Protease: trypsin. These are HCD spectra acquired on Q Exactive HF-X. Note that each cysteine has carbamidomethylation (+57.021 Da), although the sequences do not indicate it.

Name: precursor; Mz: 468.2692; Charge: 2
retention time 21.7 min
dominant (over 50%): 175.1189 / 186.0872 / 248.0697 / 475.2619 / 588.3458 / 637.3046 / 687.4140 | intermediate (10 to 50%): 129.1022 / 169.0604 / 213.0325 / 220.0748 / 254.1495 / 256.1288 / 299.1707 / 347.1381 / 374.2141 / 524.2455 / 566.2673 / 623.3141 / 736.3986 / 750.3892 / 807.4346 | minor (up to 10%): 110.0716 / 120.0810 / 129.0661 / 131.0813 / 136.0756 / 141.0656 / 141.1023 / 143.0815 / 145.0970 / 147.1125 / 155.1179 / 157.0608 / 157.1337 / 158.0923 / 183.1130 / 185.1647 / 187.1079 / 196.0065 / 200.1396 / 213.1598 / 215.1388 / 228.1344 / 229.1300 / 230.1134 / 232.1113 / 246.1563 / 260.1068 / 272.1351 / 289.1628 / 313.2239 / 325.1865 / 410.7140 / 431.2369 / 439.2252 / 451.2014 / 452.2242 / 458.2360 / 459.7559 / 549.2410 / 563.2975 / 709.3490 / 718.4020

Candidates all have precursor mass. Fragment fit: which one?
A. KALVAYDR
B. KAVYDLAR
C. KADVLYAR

Chosen: A (KALVAYDR).

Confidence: confident
Fragment annotation: {"y1": 175.1189, "y4": 524.2455, "y5": 623.3141, "y6": 736.3986, "y7": 807.4346, "b2": 200.1396, "b3": 313.2239, "y1-NH3": 158.0923, "y2-H2O": 272.1351, "b2-NH3": 183.1130, "precursor-NH3^2": 459.7559, "imm(Y)": 136.0756}